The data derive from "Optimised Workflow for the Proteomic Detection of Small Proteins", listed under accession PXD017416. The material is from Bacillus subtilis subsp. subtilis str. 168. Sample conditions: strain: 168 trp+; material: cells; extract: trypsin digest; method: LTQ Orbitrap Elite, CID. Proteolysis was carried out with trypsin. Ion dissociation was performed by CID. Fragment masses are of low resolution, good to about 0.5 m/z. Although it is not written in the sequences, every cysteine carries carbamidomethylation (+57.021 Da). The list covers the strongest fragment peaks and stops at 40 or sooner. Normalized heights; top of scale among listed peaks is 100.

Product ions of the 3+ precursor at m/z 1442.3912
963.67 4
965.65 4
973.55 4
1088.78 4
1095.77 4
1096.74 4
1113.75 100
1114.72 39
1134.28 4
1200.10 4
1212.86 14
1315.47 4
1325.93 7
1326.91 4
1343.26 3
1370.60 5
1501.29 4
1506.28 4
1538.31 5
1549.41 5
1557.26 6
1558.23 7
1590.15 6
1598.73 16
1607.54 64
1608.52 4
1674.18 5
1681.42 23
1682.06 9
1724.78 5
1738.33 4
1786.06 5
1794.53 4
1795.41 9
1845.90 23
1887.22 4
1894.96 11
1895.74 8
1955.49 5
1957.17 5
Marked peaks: 1113.75 y11, 1212.86 y12, 1325.93 y13, 1957.17 y18, 1607.54 y29++, 1794.53 y32++, 1894.96 y34++, 965.65 b9, 1096.74 y11-NH3, 1682.06 b30-H2O++, 1598.73 y29-H2O++ or b28-NH3++, 1114.72 y11 isotope, 1326.91 y13 isotope
Leading candidate: DSFGMVTNLFTDVITNEELLEKDCDILVPAAISNQITAK (prob. 0.60)
Measured neutral mass: 4324.152 Da